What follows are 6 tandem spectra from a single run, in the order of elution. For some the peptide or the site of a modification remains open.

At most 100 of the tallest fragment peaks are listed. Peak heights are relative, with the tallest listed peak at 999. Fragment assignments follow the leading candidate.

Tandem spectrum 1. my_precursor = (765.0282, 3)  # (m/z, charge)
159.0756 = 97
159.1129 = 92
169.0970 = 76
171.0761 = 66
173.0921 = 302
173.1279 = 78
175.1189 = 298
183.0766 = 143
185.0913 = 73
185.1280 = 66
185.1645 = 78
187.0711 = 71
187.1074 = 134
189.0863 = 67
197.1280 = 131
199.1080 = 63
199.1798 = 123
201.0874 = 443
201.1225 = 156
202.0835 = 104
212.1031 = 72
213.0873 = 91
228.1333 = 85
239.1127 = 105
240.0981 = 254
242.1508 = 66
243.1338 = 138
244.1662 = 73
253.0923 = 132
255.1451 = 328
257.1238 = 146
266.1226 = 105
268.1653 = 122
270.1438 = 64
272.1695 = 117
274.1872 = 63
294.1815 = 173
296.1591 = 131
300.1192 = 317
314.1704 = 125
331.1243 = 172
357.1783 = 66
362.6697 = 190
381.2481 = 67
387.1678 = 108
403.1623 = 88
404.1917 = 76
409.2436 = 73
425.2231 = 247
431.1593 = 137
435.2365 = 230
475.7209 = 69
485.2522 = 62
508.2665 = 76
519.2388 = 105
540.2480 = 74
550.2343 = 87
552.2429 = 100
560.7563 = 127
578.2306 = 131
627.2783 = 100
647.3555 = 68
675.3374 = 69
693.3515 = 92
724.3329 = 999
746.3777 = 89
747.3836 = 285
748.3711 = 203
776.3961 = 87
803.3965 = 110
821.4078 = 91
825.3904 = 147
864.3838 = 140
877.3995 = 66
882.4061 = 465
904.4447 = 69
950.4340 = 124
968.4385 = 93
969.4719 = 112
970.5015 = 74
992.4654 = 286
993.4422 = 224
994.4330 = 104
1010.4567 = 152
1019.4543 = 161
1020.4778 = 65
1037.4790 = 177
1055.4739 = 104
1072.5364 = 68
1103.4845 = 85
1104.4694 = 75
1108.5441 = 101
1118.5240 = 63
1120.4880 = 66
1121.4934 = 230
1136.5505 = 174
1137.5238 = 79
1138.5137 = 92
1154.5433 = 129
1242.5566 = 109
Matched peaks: {"y6": 724.3329, "y8": 882.4061, "b2": 201.0874, "int PSD": 300.1192, "a2": 173.0921, "y9-H2O": 992.4654, "y3": 425.2231, "y10-NH3": 1121.4934, "y9-NH3": 993.4422, "y6(2+)": 362.6697, "b9-H2O": 1037.4790, "b10-H2O": 1136.5505, "y2": 294.1815, "y9": 1010.4567, "y7": 825.3904, "int QQ": 257.1238, "b2-H2O": 183.0766, "y8-H2O": 864.3838, "int LE": 243.1338, "int PSDM": 431.1593, "int SV": 187.1074, "b3-H2O": 296.1591, "int PSDMF": 578.2306, "b10": 1154.5433, "y10-H2O(2+)": 560.7563, "b3": 314.1704, "b8-H2O": 950.4340, "b7-H2O": 803.3965, "int HQ": 266.1226, "b9-H2O(2+)": 519.2388, "b9": 1055.4739, "y5": 627.2783, "int GT": 159.0756, "b8": 968.4385, "b6": 693.3515, "int SV-CO": 159.1129, "y10": 1138.5137, "b7": 821.4078, "int VQ": 228.1333, "b10-NH3": 1137.5238, "int SV-H2O": 169.0970, "y7-H2O(2+)": 404.1917, "y4": 540.2480, "int PS": 185.0913, "b4-H2O": 409.2436, "b8-CH4SO": 904.4447, "b6-H2O": 675.3374, "b8-H2O(2+)": 475.7209, "y10-H2O": 1120.4880, "int AI": 185.1280, "int TP": 199.1080}
Suggested sequence: EAILEHQM(+15.99)SVQQGTPSDMFK isolated at M+1 - confident, 99%
Chemical formula: C97H154N26O34S2; Backbone bonds with an ion: 15 of 19; Order taken from the database: E1-A2, L4-H6, F19-K20

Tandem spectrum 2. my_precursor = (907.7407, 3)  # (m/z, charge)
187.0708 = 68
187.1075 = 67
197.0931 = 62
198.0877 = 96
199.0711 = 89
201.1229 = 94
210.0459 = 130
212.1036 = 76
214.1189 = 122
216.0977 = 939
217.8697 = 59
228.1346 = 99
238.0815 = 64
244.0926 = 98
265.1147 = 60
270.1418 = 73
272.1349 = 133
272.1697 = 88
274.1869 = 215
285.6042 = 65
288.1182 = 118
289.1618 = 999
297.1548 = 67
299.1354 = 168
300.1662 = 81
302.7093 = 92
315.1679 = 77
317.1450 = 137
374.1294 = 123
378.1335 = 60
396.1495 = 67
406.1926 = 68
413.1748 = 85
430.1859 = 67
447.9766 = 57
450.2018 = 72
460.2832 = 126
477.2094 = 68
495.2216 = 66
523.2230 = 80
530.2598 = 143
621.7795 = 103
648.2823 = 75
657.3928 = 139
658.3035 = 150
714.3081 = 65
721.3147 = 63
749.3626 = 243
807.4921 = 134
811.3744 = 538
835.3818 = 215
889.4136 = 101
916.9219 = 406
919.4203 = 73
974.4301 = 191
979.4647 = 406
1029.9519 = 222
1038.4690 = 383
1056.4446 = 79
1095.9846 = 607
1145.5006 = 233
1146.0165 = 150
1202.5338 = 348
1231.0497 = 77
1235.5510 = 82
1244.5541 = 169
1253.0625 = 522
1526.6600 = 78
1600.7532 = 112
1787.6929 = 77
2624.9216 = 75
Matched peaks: {"y2": 289.1618, "b2": 216.0977, "y18(2+)": 1095.9846, "y6": 811.3744, "y21(2+)": 1253.0625, "y8": 979.4647, "y15(2+)": 916.9219, "y17(2+)": 1038.4690, "y20(2+)": 1202.5338, "y12(2+)": 749.3626, "y19(2+)": 1145.5006, "y17-NH3(2+)": 1029.9519, "y14(2+)": 835.3818, "y16(2+)": 974.4301, "y21-NH3(2+)": 1244.5541, "b3-H2O": 299.1354, "b5": 530.2598, "b3": 317.1450, "y2-NH3": 272.1349, "int NV": 214.1189, "int DQ": 244.0926, "b2-H2O": 198.0877, "b2-NH3": 199.0711, "b4-H2O": 413.1748, "int PYFD": 523.2230, "b13": 1526.6600, "int TNV": 315.1679, "y6(2+)": 406.1926, "int QPA": 297.1548, "y5": 714.3081}
Suggested sequence: SQTNVDQDYGDRFSQPAPYFDNR isolated at M+1 - confident, 99%
Chemical formula: C117H166N34O42; Backbone bonds with an ion: 14 of 22; Order taken from the database: S1-Q2, G10-D11, R12-F13, S14-Q15, P16-A17, Y19-D21, N22-R23

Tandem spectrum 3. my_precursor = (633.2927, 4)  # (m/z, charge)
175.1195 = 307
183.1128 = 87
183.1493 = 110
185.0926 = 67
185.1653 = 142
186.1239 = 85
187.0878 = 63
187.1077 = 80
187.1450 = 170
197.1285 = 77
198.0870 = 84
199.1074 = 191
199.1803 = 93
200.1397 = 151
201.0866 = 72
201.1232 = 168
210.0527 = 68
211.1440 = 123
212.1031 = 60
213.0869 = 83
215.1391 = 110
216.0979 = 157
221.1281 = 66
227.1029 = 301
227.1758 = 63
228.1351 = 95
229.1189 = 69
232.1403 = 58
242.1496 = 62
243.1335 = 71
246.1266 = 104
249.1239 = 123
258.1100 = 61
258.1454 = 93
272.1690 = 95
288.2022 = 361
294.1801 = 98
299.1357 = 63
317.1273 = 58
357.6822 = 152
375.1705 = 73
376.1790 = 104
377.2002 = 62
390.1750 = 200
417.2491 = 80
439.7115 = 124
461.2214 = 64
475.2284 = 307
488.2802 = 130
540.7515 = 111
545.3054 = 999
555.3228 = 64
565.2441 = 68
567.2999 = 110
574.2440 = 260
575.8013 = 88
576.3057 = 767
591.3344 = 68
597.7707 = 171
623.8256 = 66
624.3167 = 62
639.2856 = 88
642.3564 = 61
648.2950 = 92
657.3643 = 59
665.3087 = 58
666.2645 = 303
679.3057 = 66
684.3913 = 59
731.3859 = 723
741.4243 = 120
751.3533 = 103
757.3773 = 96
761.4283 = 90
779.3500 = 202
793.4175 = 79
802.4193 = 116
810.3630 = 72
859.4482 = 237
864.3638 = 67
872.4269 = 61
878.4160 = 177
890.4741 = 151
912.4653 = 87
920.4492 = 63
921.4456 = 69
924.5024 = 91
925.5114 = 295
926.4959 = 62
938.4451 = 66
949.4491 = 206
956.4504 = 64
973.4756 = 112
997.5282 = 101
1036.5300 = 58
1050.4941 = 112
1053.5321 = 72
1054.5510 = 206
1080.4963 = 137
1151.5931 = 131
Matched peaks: {"y5": 545.3054, "y6": 731.3859, "y2": 288.2022, "b8(2+)": 475.2284, "y1": 175.1195, "b5": 666.2645, "y8": 859.4482, "b8": 949.4491, "b6": 779.3500, "b6(2+)": 390.1750, "b7": 878.4160, "b10(2+)": 597.7707, "int NT": 216.0979, "y6-NH3(2+)": 357.6822, "b9": 1080.4963, "y4": 488.2802, "b7(2+)": 439.7115, "a2": 249.1239, "y7": 802.4193, "y9": 973.4756, "b9(2+)": 540.7515, "int EI-CO": 215.1391, "a6": 751.3533, "b11(2+)": 648.2950, "b11-H2O(2+)": 639.2856, "int NT-H2O": 198.0870, "y3": 417.2491, "int AE": 201.0866, "int EI": 243.1335, "b15(2+)": 864.3638, "y9-NH3": 956.4504, "int GAE": 258.1100, "int AMN": 317.1273}
Suggested sequence: FEHDHIVAMNTC(+57.02)TNGAWGAEIR isolated at M+1 - confident, 99%
Chemical formula: C108H161N33O34S2; Backbone bonds with an ion: 16 of 21; Order taken from the database: F1-H5, C12-T13

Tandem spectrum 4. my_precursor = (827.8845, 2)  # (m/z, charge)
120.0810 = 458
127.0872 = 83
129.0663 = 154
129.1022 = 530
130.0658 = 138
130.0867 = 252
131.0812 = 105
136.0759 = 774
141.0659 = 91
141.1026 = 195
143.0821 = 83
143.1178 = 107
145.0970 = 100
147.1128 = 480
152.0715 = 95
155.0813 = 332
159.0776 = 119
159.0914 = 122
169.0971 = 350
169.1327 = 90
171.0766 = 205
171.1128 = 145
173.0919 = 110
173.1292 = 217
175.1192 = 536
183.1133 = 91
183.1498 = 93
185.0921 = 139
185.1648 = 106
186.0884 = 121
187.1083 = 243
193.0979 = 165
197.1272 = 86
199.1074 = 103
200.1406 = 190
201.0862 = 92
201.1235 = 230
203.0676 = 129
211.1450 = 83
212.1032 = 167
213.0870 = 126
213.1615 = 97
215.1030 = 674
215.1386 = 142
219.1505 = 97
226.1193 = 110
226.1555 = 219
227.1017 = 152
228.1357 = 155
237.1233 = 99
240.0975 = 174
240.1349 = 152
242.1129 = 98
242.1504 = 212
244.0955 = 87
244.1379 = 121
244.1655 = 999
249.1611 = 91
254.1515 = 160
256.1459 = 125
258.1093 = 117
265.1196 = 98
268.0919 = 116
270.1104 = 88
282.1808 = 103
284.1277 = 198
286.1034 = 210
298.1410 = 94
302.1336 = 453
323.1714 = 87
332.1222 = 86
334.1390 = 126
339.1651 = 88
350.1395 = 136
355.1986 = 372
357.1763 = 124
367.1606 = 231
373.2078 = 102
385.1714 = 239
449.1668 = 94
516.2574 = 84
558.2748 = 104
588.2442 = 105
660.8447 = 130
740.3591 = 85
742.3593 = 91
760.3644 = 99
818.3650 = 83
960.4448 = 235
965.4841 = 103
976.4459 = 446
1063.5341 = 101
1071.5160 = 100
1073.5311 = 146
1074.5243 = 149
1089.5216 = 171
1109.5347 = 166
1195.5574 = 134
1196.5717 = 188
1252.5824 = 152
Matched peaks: {"y2": 244.1655, "immonium Y": 136.0759, "b2": 215.1030, "y1-H2O": 129.1022, "y1": 147.1128, "b3": 302.1336, "y8": 976.4459, "y3-H2O": 355.1986, "y1-NH3": 130.0867, "a2": 187.1083, "b4-H2O": 385.1714, "y2-H2O": 226.1555, "b3-H2O": 284.1277, "y9": 1089.5216, "y10": 1252.5824, "immonium W": 159.0914, "y3": 373.2078, "y9-H2O": 1071.5160, "y6": 760.3644, "y6-H2O": 742.3593}
Suggested sequence: VDSTYLSEANW(+15.99)EPK - likely, 70%

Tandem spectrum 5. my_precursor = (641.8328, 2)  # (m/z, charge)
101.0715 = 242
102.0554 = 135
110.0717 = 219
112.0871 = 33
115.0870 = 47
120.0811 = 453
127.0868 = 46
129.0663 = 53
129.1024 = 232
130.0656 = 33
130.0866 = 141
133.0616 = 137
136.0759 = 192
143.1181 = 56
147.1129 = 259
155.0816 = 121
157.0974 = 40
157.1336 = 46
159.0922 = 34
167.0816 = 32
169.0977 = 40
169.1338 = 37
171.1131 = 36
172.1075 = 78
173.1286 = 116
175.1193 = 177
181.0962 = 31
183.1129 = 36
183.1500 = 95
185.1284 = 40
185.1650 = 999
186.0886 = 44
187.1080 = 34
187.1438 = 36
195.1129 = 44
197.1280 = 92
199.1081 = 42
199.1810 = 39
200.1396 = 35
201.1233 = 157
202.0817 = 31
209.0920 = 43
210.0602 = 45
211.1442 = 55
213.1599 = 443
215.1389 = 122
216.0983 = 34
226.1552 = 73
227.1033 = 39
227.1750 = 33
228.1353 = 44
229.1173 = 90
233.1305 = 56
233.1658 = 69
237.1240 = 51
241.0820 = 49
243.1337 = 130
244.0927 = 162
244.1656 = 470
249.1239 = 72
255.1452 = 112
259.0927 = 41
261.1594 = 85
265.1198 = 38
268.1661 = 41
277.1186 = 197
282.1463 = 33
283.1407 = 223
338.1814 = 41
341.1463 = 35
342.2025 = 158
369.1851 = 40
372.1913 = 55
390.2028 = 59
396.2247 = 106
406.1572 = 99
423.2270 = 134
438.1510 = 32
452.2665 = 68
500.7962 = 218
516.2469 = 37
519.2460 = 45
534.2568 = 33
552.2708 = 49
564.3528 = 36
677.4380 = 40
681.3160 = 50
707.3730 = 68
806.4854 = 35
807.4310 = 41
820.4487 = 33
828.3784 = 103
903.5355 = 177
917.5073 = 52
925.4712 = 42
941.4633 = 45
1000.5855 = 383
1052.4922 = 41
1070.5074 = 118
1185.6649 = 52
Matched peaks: no ion series assigned
Suggested sequence: no peptide assigned

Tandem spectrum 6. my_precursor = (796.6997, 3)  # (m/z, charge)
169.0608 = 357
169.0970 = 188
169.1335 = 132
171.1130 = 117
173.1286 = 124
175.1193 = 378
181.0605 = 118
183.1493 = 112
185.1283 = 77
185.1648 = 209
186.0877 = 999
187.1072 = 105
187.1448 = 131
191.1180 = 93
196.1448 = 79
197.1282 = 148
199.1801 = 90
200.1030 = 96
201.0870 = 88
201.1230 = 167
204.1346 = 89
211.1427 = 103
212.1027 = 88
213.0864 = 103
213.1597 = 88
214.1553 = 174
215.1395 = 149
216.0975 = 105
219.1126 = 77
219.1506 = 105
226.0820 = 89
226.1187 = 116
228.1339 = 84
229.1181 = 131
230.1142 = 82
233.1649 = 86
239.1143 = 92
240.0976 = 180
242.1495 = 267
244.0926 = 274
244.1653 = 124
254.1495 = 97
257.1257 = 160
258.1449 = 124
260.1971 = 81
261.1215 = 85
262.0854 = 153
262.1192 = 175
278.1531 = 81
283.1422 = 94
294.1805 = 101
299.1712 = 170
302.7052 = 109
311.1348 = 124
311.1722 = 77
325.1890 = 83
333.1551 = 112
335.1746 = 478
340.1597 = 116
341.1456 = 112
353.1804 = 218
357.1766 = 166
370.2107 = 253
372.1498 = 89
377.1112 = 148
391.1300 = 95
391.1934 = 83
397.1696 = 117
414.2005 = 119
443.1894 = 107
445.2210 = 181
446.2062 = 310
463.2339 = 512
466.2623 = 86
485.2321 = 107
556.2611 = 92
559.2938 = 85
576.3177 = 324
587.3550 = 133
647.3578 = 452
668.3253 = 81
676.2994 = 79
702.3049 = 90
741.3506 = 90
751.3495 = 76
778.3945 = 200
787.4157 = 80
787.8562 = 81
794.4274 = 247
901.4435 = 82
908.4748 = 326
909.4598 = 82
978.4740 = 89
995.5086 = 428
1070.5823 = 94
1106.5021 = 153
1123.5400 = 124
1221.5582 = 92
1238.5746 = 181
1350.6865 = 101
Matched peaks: {"b2": 186.0877, "y4": 463.2339, "y3": 335.1746, "y6": 647.3578, "y9": 995.5086, "b2-NH3": 169.0608, "y8": 908.4748, "y5": 576.3177, "y4-NH3": 446.2062, "int AIQG": 370.2107, "y7": 794.4274, "y4-H2O": 445.2210, "y11": 1238.5746, "b3": 299.1712, "int QLD": 357.1766, "int NM(+15.99)D": 377.1112, "y10": 1123.5400, "b4": 414.2005, "b4-NH3": 397.1696, "int AFN": 333.1551, "int QLDQ": 485.2321, "int DQQA": 443.1894, "int M(+15.99)DQ": 391.1300, "y11-NH3": 1221.5582, "b7": 741.3506, "int DQQ": 372.1498, "y9-NH3": 978.4740, "y5-NH3": 559.2938, "y2": 278.1531}
Suggested sequence: GQLDQQAFNM(+15.99)DQSNFAIQGMK isolated at M+1 - confident, 99%
Chemical formula: C100H155N29O35S2; Backbone bonds with an ion: 14 of 20; Order taken from the database: G1-Q2, Q5-A7, F8-M10, M20-K21

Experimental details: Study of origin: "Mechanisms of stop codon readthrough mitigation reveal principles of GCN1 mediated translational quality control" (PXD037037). Organisms in this study: Caenorhabditis elegans and Homo sapiens. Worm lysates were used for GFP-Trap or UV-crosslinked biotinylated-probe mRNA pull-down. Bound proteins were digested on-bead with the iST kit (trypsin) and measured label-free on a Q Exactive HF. The digesting enzyme was trypsin. Fragmentation: HCD; instrument: Q Exactive HF.